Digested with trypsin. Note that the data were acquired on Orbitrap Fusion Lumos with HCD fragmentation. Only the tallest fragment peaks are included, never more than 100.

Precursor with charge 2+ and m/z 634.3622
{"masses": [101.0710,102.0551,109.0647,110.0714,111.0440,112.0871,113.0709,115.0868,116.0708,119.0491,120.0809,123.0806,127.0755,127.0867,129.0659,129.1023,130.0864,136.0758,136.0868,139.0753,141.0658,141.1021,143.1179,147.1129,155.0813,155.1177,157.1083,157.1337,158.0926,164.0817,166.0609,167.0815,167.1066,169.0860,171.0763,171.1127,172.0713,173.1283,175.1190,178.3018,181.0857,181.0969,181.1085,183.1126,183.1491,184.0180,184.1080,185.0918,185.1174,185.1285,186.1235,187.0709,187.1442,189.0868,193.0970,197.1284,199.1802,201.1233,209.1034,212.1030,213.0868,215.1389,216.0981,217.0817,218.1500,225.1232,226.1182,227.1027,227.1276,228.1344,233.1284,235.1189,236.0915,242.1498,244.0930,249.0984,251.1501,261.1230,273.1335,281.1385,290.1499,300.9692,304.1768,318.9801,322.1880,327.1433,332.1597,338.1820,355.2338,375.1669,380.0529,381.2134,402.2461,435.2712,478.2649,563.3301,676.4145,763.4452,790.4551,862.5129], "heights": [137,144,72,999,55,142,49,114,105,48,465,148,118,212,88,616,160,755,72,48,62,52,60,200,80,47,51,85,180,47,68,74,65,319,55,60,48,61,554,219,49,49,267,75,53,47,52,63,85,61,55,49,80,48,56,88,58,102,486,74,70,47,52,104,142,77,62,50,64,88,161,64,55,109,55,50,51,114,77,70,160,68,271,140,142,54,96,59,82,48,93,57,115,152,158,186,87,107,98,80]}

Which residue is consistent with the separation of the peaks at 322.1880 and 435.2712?
Subtraction gives 113.0832, which matches the residue mass of leucine or isoleucine (L/I) (113.0841).

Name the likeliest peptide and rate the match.
HALLQLNPYAK
Reliability: confident

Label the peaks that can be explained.
101.0710 is Q immonium; 110.0714 is H immonium; 129.1023 is y1-18; 130.0864 is y1-17; 136.0758 is Y immonium; 147.1129 is y1; 181.1085 is a2; 201.1233 is y2-17; 209.1034 is b2; 218.1500 is y2; 304.1768 is b3-18; 322.1880 is b3; 332.1597 is int(PYA); 355.2338 is int(LLQ); 375.1669 is int(NPY); 381.2134 is y3; 435.2712 is b4; 478.2649 is y4; 563.3301 is b5; 676.4145 is b6; 790.4551 is b7

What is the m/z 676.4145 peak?
The ion b6 accounts for m/z 676.4145: the first 6 residues (HALLQL), charge 1+.

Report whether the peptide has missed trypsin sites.
No missed sites.

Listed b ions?
b2, b3, b4, b5, b6 and b7.